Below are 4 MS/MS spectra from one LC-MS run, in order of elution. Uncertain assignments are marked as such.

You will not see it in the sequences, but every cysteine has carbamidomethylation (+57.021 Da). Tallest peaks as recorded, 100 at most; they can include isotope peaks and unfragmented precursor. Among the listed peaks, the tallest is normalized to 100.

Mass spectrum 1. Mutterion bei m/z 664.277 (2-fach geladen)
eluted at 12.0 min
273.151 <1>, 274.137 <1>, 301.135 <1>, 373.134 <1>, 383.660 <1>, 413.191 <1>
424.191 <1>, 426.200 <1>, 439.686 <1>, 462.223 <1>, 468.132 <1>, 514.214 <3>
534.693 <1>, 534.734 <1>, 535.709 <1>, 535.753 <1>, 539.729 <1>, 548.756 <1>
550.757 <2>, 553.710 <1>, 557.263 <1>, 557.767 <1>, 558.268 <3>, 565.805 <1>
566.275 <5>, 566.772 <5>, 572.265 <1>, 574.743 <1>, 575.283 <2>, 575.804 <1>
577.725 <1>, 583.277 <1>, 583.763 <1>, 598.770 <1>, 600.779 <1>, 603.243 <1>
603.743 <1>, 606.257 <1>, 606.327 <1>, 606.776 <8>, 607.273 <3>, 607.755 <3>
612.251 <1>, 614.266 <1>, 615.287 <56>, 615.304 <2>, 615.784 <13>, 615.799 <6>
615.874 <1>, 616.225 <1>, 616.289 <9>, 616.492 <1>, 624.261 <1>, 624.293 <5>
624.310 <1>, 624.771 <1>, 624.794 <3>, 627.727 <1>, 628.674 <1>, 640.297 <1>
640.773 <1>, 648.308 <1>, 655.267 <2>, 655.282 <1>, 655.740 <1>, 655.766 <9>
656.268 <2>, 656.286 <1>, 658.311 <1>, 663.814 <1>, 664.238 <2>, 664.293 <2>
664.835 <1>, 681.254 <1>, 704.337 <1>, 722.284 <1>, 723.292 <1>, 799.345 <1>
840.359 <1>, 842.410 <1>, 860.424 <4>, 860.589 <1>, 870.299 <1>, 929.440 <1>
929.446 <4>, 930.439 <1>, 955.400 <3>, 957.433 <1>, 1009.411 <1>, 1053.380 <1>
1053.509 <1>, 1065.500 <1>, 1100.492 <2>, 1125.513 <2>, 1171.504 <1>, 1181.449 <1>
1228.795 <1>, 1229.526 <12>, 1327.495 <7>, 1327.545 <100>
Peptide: NWS[Phospho]GRGEGEQK
Match probability: 90%
Monoisotopic mass: 1326.5354 Da | Cleavages seen: 5 of 10 | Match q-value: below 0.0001 | Measured neutral mass: 1326.539 Da | Order not fixed by the main ion series: N1-W2, G4-R5, G6-E9
Fragment matches:
ion	m/z
precursor+	1327.545
precursor-H3PO4++	615.287
precursor-H3PO4++ M+1	615.784
precursor-NH3++	655.766
y_9-H3PO4+	929.446
y_8+	860.424
y_9++	514.214
y_10-H3PO4++	558.268
b_9-H3PO4+	955.400
precursor-NH3++ M+1	656.268
precursor-H2O++	655.267
b_3+	468.132
b_9+	1053.380
b_5+	681.254
b_5-H3PO4+	583.277
y_8-H2O+	842.410
b_6-H3PO4+	640.297
b_10+	1181.449
y_5-H2O+	572.265
b_2+	301.135
y_9-H2O+	1009.411
internal GEGE	373.134

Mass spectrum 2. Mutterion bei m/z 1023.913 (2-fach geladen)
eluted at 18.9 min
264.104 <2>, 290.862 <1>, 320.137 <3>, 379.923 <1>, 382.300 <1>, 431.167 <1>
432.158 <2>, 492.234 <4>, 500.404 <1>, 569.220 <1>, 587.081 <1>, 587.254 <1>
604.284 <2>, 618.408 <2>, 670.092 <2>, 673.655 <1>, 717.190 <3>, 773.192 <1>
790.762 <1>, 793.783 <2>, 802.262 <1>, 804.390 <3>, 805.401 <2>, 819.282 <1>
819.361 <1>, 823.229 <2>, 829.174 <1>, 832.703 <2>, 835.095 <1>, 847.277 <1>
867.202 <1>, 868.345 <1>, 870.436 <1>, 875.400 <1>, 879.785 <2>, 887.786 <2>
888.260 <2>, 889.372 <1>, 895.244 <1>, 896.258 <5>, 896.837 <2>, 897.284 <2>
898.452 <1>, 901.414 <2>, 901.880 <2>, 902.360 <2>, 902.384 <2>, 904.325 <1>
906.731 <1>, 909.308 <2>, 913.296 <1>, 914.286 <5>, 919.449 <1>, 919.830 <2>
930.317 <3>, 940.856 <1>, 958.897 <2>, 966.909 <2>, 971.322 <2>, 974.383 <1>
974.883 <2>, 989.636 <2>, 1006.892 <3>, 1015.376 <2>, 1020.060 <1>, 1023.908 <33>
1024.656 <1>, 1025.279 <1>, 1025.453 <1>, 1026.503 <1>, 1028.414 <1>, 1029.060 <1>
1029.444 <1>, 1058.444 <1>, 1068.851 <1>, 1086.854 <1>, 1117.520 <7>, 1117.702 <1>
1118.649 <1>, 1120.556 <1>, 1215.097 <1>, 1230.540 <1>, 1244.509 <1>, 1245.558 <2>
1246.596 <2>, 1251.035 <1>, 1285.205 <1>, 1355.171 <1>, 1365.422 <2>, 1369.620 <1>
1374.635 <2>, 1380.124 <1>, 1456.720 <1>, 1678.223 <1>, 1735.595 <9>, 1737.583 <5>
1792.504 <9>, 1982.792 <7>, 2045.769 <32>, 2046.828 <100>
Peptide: MNGQY[Phospho]QQPTDSLNNDNK
Match probability: 90%
Monoisotopic mass: 2045.8150 Da | Cleavages seen: 4 of 16 | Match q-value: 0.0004 | Measured neutral mass: 2045.811 Da | Order not fixed by the main ion series: M1-Q4, Y5-Q6, P8-D10, S11-K17
Fragment matches:
ion	m/z
precursor+	2046.828
precursor++	1023.908
y_10+	1117.520
b_7+	930.317
y_7+	804.390
y_11+	1245.558
y_8-H2O+	901.414
y_5-NH3+	587.254
b_4+	431.167
b_7-NH3+	913.296
b_6+	802.262

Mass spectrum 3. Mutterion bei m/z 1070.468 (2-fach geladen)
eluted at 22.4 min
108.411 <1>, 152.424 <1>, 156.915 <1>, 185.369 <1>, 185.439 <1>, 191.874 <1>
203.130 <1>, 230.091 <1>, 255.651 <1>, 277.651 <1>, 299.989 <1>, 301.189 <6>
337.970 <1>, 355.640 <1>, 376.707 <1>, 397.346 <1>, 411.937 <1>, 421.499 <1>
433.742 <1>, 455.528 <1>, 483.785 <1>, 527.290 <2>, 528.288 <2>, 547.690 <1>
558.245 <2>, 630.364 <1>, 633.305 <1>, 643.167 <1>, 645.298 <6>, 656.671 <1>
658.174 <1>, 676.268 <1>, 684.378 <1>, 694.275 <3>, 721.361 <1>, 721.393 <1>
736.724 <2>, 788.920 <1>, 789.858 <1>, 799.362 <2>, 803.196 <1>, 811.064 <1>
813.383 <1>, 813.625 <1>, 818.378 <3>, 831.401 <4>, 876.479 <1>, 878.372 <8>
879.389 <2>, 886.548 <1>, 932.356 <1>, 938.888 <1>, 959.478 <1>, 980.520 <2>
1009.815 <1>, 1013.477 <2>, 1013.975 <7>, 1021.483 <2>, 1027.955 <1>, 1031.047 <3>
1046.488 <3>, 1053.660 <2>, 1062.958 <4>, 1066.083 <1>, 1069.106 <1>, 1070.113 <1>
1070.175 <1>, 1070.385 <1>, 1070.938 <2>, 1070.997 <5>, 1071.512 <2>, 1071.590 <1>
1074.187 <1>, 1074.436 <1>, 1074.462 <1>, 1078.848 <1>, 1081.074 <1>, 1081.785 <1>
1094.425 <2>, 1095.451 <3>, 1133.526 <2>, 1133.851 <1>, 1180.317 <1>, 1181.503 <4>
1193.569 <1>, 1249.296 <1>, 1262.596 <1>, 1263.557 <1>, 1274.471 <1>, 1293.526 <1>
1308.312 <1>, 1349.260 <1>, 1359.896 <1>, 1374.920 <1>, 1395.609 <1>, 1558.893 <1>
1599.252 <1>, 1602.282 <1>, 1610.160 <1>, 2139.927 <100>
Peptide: M[Oxidation]QAGQISVQSSEPSS[Phospho]PEPGK
Match probability: 90%
Monoisotopic mass: 2138.9191 Da | Cleavages seen: 9 of 19 | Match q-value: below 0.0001 | Measured neutral mass: 2138.921 Da | Order not fixed by the main ion series: M1-I6, S7-V8, P13-S14, P16-E17, P18-K20
Fragment matches:
ion	m/z
precursor+	2139.927
y_8+	878.372
b_6+	645.298
y_3+	301.189
b_8+	831.401
b_10+	1046.488
y_6+	694.275
b_11+	1133.526
y_10+	1094.425
precursor-H3PO4++	1021.483
y_5+	527.290
b_8-H2O+	813.383
y_6-H2O+	676.268
b_9+	959.478

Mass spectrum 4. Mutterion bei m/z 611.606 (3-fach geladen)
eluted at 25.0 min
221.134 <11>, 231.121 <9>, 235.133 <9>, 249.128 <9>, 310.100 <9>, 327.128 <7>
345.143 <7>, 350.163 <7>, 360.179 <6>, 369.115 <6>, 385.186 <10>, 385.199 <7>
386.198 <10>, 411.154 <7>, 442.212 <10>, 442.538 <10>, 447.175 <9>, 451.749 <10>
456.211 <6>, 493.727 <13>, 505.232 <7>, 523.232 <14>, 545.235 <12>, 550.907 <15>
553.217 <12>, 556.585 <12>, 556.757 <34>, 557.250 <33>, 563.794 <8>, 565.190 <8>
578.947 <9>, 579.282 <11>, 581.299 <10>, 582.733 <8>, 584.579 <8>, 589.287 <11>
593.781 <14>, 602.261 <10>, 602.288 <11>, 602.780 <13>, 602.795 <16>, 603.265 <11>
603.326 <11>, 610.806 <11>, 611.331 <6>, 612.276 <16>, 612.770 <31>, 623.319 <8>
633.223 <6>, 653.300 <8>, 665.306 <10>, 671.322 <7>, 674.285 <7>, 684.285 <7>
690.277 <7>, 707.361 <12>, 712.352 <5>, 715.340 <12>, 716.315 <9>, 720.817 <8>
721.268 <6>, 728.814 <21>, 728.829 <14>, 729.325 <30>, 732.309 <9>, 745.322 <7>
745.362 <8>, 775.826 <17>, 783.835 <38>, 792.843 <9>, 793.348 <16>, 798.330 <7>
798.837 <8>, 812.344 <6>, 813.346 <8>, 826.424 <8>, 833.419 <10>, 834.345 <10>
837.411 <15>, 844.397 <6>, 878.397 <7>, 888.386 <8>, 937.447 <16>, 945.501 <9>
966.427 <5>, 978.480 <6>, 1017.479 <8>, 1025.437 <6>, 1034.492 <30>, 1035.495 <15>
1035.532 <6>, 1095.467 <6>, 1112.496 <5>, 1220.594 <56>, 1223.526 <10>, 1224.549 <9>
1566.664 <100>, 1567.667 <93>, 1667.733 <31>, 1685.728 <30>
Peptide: FTQDTQPHY[Phospho]IYSPR
Match probability: 60%
Also possible: FTQDTQPHYIY[Phospho]SPR (confidence 30%)
Same sequence; the site is what is uncertain.
Measured neutral mass: 1831.796 Da
Fragment matches (first sequence):
ion	m/z
y_12-H2O+	1566.664
y_12-H2O+ M+1	1567.667
y_12-H2O++	783.835
y_8++	556.757
y_13-H2O+	1667.733
y_13+	1685.728
y_11++	728.814
y_12++ M+1	793.348
precursor-H3PO4+++ M+1	579.282
y_9-NH3+	1223.526
y_12++	792.843
precursor-H3PO4+++	578.947
b_2+	249.128
internal TQD-H2O	327.128
y_4-NH3+	505.232
internal TQD	345.143
y_8-NH3+	1095.467
y_8+	1112.496

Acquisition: This one is from Homo sapiens. Digestion was done with trypsin.